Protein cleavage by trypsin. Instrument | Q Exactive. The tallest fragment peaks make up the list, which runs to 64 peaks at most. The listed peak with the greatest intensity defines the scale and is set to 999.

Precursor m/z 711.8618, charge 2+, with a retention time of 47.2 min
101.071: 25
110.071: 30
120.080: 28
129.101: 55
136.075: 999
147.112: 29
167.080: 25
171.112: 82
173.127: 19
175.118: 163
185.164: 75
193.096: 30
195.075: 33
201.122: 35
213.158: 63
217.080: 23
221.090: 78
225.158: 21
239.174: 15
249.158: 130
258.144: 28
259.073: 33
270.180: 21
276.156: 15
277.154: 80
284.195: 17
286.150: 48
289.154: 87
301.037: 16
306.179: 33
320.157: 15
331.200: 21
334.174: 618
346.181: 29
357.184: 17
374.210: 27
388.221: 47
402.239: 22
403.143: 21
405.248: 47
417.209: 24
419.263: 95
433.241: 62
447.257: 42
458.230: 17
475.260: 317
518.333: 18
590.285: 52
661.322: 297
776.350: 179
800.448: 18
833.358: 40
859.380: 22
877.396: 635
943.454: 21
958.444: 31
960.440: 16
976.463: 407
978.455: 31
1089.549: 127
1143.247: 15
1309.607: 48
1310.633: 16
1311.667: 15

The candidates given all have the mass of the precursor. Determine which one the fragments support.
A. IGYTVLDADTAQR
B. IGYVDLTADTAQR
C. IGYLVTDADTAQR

Answer: C
The matched b and y ions number 9 for A, 9 for B and 12 for C.

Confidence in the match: 99%
Annotation:
Y immonium 136.075
y8 877.396
b3 334.174
y9 976.463
y4 475.260
y6 661.322
y7 776.350
y1 175.118
internal-YL-CO 249.158
y10 1089.549
a4 419.263
b2 171.112
internal-YL 277.154
internal-GY 221.090
internal-LV-CO 185.164
internal-LV 213.158
internal-GYLV 433.241
y5 590.285
y2-NH3 286.150
b4 447.257
internal-VT 201.122
a3 306.179
internal-GY-CO 193.096
y3 374.210
Q immonium 101.071
internal-TD 217.080
y8-H2O 859.380
internal-TDAD 403.143
internal-VT-CO 173.127
y3-NH3 357.184
y4-NH3 458.230